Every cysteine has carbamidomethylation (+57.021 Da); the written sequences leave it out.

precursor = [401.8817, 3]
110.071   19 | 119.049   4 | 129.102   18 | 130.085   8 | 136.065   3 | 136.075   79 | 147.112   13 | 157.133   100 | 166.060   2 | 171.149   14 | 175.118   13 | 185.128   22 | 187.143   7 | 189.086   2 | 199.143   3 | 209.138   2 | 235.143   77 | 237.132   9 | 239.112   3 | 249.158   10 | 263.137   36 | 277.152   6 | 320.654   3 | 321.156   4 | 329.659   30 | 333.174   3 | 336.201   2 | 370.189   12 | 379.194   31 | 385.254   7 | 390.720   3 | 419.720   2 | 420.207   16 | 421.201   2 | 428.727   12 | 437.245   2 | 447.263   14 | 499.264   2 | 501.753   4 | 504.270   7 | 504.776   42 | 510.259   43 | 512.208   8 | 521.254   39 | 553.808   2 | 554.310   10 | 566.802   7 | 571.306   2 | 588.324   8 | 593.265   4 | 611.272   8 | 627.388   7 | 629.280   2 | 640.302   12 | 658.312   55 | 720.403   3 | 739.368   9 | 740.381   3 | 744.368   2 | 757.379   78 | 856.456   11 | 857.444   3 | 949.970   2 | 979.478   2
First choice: ALYVVHTSGEK
Conf.: confident
Elemental formula: C54H86N14O17 | Precursor mass error: -5.2 ppm | Cleavages seen: 9 of 10 | Precursor neutral mass: 1202.623 Da | Residues whose order the peaks leave open: G9-E10
Assignments: 110.071 [imm H]; 129.102 [y1-H2O]; 130.085 [y1-NH3]; 136.075 [imm Y]; 147.112 [y1]; 157.133 [a2]; 171.149 [int. VV-CO]; 185.128 [b2]; 189.086 [int. TS]; 199.143 [int. VV]; 209.138 [int. VH-CO]; 235.143 [int. YV-CO]; 237.132 [int. VH]; 239.112 [int. HT]; 249.158 [int. LY-CO]; 263.137 [int. YV]; 277.152 [int. LY]; 320.654 [y6-H2O²⁺]; 329.659 [y6²⁺]; 333.174 [y3]; 336.201 [int. VVH]; 370.189 [y7-H2O²⁺]; 379.194 [y7²⁺]; 419.720 [y8-H2O²⁺]; 420.207 [y4]; 428.727 [y8²⁺]; 437.245 [int. VVHT]; 499.264 [int. YVVH]; 510.259 [y9²⁺]; 521.254 [y5]; 566.802 [y10²⁺]; 640.302 [y6-H2O]; 658.312 [y6]; 739.368 [y7-H2O]; 757.379 [y7]; 856.456 [y8]

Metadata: The sample originates from Homo sapiens. MS2 fragmentation method: HCD.